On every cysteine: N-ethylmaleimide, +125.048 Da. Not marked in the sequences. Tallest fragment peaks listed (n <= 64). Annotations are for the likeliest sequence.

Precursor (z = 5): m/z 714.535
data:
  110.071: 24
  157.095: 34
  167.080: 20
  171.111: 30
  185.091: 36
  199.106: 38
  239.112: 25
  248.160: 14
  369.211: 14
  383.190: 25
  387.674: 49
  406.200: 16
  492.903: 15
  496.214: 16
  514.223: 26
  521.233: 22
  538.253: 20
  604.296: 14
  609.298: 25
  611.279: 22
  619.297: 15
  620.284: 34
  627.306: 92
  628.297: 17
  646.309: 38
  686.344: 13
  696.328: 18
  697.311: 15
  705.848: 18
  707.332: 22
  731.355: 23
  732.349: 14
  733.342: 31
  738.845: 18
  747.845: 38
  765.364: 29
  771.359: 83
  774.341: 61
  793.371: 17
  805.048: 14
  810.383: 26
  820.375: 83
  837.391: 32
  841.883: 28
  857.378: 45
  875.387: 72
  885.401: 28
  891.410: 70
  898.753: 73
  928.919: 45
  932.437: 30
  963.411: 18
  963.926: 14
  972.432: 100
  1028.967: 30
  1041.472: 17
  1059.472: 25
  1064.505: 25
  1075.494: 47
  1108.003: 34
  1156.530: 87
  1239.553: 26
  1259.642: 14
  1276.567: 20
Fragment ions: 248.16 y2 +TK, 646.31 y6, 733.34 y7 +S, 820.38 y8 +S, 891.41 y9 +A, 1075.49 y11 +PS, 538.25 y11++, 1276.57 y13 +SN, 841.88 y17++, 885.40 y18++ +S, 928.92 y19++ +S, 1028.97 y21++ +LS, 1064.51 y22++ +A, 1108.00 y23++ +S, 771.36 y24+++ +P, 805.05 y25+++ +T, 837.39 y26+++ +P, 898.75 y28+++ +PS, 932.44 y29+++ +T, 239.11 b2 +HT, 514.22 b5 +SST, 627.31 b6 +L, 774.34 b7 +M(+15.99), 387.67 b7++, 875.39 b8 +T, 972.43 b9 +P, 1059.47 b10 +S, 1156.53 b11 +P, 628.30 y6-H2O, 963.93 y20-NH3++, 496.21 b5-H2O, 609.30 b6-H2O, 857.38 b8-H2O, 1041.47 b10-H2O, 521.23 b10-H2O++, 1239.55 b12-H2O, 620.28 b12-H2O++, 747.85 b15-H2O++, 157.10 int(PS-CO), 167.08 int(PS-H2O), 171.11 int(TP-CO), 185.09 int(PS), 199.11 int(TP), 369.21 int(PSAL), 383.19 int(TPSP), 110.07 imm H
Sequence: HTSSTLM(+15.99)TPSPTPSALSSSPAHTSNPSASSSSSHTK
Assignment confidence: confident
Lower-ranked matches: none close
Elemental formula: C145H234N44O59S
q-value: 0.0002
Taxon: Rhodotorula toruloides

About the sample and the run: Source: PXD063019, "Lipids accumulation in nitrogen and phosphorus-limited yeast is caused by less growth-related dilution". Species in the dataset: Yarrowia lipolytica and Rhodotorula toruloides. Sample details: strain: IFO0880; material: cells; method: label-free data-dependent acquisition, Orbitrap Fusion Lumos. Digested with trypsin. Precursor fragmentation: HCD.